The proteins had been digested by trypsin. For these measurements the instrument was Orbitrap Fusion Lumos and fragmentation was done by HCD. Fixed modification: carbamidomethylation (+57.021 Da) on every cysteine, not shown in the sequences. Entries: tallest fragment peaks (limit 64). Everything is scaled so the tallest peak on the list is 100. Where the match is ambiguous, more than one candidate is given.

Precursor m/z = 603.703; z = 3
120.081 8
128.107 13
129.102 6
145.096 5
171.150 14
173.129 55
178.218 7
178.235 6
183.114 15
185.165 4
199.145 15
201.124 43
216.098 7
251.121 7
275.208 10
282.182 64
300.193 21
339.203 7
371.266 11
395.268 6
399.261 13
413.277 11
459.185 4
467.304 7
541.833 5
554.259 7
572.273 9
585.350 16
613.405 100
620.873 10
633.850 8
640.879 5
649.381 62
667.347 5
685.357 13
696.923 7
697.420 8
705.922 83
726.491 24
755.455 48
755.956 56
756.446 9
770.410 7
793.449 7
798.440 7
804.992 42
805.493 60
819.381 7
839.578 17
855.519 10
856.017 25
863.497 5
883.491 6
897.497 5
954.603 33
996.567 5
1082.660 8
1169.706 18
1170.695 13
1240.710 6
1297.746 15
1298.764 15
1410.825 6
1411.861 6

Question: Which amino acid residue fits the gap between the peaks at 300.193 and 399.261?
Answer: With a residue mass of 99.068, valine (V) matches the gap of 99.068.

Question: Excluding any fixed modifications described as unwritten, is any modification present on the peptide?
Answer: No, nothing to report.

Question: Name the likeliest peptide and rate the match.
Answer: VTVVLGASQDIIPQLKK
Conf.: 0.99
Could also be: nothing close

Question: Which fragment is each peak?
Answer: 129.102 is y1-H2O | 171.150 is internal VV-CO | 173.129 is a2 | 183.114 is b2-H2O | 199.145 is internal VV | 201.124 is b2 | 216.098 is internal SQ | 275.208 is y2 | 282.182 is b3-H2O | 300.193 is b3 | 339.203 is internal IPQ | 371.266 is y3-NH3 | 399.261 is b4 | 413.277 is internal TVVL | 541.833 is y9++ | 585.350 is y10++ | 613.405 is y5 | 620.873 is y11++ | 649.381 is y12++ | 696.923 is y13-H2O++ | 697.420 is y13-H2O++ 13C | 705.922 is y13++ | 726.491 is y6 | 755.455 is y14++ | 755.956 is y14++ 13C | 804.992 is y15++ | 805.493 is y15++ 13C | 839.578 is y7 | 855.519 is y16++ | 954.603 is y8 | 1082.660 is y9 | 1169.706 is y10 | 1297.746 is y12 | 1410.825 is y13

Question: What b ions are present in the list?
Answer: b2, b3 and b4.

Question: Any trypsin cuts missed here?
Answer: 1; cleavage was missed after K16.

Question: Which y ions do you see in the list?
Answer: y2, y5, y6, y7, y8, y9, y10, y11, y12, y13, y14, y15 and y16.

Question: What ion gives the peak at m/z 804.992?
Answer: The ion y15++ accounts for m/z 804.992: the last 15 residues (VVLGASQDIIPQLKK), charge 2+.